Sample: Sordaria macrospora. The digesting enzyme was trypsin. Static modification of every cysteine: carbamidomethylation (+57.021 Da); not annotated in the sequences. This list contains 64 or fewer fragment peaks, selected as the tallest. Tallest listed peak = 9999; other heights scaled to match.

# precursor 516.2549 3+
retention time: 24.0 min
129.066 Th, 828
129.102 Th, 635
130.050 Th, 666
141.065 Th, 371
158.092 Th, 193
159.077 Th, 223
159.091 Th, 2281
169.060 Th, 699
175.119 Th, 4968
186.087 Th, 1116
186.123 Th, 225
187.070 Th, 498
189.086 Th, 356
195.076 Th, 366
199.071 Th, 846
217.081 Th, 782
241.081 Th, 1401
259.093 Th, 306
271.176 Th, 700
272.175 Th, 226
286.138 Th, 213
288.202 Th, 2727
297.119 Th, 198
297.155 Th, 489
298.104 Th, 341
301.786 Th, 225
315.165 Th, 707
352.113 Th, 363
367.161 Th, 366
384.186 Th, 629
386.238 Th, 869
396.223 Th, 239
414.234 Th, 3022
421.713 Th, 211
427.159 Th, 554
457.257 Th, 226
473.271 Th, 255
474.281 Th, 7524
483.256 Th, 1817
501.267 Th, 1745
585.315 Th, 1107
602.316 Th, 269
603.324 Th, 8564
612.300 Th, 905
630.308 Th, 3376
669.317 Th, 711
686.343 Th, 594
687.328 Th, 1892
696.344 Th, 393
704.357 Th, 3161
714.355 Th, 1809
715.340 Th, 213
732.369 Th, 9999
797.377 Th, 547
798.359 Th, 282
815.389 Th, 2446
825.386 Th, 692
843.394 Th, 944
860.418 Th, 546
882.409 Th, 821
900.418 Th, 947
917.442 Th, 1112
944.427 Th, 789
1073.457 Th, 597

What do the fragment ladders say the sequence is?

Charge 3+ and m/z 516.2549 put the neutral mass of the precursor at 1545.743 Da.

From the C-terminus, the y series, with water plus one proton (19.018) as its origin:
y1 175.119: +156.101 = R
y2 288.202: +113.083 = L/I
y3 474.281: +186.079 = W
y4 603.324: +129.043 = E
y5 732.369: +129.045 = E
y6 860.418: +128.049 = Q
y7 917.442: +57.024 = G
The last y ion falls 629.31 short of MH+, which corresponds to an open gap

The b series goes from the N-terminus, and its starting value is a proton (1.007):
b2 186.123: +185.116 = maybe G + K; order not shown
b3 315.165: +129.042 = E
b4 414.234: +99.069 = V
b5 501.267: +87.033 = S
b6 630.308: +129.041 = E
b7 687.328: +57.020 = G
b8 815.389: +128.061 = Q
b9 944.427: +129.038 = E

These steps get as far as [185.116]EVSEGQEEWLR, leaving the gaps open. I and L are not distinguished.

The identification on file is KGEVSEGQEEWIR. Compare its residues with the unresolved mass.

185.116 = KG (calculated 185.116)
Calculated mass 1545.742 Da; observed 1545.743 Da.

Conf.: confident
Fragment assignments: [(158.09, "y1-NH3"), (159.08, "int(GE-CO)"), (159.09, "immonium W"), (169.06, "int(GE-H2O)"), (175.12, "y1"), (186.09, "int(GQ)"), (186.12, "b2"), (187.07, "int(GE)"), (189.09, "int(SE-CO)"), (199.07, "int(SE-H2O)"), (217.08, "int(SE)"), (241.08, "int(EE-H2O)"), (259.09, "int(EE)"), (271.18, "y2-NH3"), (286.14, "int(GEV)"), (288.20, "y2"), (297.16, "b3-H2O"), (315.17, "b3"), (386.24, "a4"), (396.22, "b4-H2O"), (414.23, "b4"), (421.71, "y6-H2O^2+"), (457.26, "y3-NH3"), (473.27, "a5"), (474.28, "y3"), (483.26, "b5-H2O"), (501.27, "b5"), (585.32, "y4-H2O"), (602.32, "a6"), (603.32, "y4"), (612.30, "b6-H2O"), (630.31, "b6"), (669.32, "b7-H2O"), (687.33, "b7"), (714.36, "y5-H2O"), (715.34, "y5-NH3"), (732.37, "y5"), (797.38, "b8-H2O"), (798.36, "b8-NH3"), (815.39, "b8"), (843.39, "y6-NH3"), (860.42, "y6"), (900.42, "y7-NH3"), (917.44, "y7"), (944.43, "b9")]